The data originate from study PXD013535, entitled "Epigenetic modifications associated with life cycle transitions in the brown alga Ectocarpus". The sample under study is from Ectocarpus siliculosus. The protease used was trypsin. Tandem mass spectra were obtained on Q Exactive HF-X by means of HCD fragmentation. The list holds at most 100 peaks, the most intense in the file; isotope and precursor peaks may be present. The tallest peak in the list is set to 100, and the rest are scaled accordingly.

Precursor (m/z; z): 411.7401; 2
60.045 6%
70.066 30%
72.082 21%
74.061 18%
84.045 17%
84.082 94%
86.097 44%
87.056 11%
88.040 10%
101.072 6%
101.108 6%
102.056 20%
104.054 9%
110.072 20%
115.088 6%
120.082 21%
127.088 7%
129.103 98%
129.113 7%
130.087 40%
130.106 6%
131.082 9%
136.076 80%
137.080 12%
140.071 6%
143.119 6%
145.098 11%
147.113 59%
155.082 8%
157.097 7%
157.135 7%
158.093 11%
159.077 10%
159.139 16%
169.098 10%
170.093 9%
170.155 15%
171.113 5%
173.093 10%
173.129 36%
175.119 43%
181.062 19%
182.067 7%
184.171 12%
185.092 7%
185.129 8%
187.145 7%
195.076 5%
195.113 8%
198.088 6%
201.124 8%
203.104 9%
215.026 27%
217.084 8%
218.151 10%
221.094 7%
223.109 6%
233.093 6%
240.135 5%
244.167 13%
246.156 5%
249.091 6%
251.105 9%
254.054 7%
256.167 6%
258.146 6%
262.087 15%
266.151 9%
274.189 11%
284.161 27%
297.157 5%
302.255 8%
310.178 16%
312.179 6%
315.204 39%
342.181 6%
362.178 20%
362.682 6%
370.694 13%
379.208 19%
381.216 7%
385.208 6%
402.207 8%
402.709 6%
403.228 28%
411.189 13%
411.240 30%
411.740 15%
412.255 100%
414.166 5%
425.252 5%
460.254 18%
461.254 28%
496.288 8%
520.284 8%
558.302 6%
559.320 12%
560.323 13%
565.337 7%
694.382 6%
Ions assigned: y1 +K = 147.113 | y2 +Y = 310.178 | y3 +A = 381.216 | y5 +AL = 565.337 | y6 +E = 694.382 | b2 +KE = 258.146 | y1-H2O = 129.103 | y1-NH3 = 130.087 | b2-H2O = 240.135 | a1 = 101.108 | p-NH3++ = 403.228 | p++ = 411.740 | internal-ALA = 256.167 | internal-EALA = 385.208 | Imm-E-H2O = 84.045 | Imm-K-NH3 = 84.082 | Imm-L/I = 86.097 | Imm-E = 102.056 | Imm-Y = 136.076 | y1-H2O 13C = 130.106 | Imm-Y 13C = 137.080
Leading candidate: KEALAYK
Match confidence: good, 95%
Mods: none | Molecular formula: C38H63N9O11 | Mass error: +1.1 ppm | Share of listed intensity explained: 36% | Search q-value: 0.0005 | Protein match: Holocytochrome c-type synthase (Esi_0016_0168, D7FLN0) | Position in protein: 443-449